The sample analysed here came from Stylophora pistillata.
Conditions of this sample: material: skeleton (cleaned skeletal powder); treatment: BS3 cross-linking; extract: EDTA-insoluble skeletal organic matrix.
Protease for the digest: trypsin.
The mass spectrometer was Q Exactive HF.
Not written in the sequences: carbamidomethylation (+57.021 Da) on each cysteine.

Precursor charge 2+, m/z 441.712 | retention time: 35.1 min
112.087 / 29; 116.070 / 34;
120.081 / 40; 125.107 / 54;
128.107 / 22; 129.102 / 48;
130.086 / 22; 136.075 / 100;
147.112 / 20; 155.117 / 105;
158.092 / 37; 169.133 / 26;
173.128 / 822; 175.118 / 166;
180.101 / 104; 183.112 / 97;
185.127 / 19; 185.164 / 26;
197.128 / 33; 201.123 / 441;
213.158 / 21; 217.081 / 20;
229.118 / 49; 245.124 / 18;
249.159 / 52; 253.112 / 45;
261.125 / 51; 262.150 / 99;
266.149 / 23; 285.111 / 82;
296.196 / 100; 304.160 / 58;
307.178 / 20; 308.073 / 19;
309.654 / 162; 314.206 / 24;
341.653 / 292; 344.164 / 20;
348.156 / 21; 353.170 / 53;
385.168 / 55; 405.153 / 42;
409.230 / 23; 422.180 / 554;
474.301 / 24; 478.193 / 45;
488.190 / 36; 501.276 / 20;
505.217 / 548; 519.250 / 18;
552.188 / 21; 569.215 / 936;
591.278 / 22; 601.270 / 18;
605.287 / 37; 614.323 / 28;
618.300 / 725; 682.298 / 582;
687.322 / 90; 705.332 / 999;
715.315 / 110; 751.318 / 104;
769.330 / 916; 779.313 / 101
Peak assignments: imm. R-NH3 = 112.09; y1-NH3 = 158.09; a2 = 173.13; y1 = 175.12; b2-H2O = 183.11; b2 = 201.12; y2-NH3 = 245.12; y4-CH4SO++ = 253.11; internal LM[Oxidation] = 261.13; y2 = 262.15; y4++ = 285.11; b3-H2O = 296.20; internal M[Oxidation]C = 308.07; y5-CH4SO++ = 309.65; b3 = 314.21; y5++ = 341.65; internal SLM[Oxidation] = 348.16; y6-CH4SO++ = 353.17; y6++ = 385.17; y3-NH3 = 405.15; y3 = 422.18; y4-CH4SO = 505.22; y4-NH3 = 552.19; y4 = 569.22; y5-CH4SO = 618.30; y5 = 682.30; y6-CH4SO = 705.33; y6-H2O = 751.32; y6 = 769.33
Proposed sequence: LSLM[Oxidation]CSR
Confidence: 99%
Modified residues: oxidation on M4
Elemental formula: C34H63N11O12S2
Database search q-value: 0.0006
Observed mass: 881.409 Da
Order not shown by the fragments: none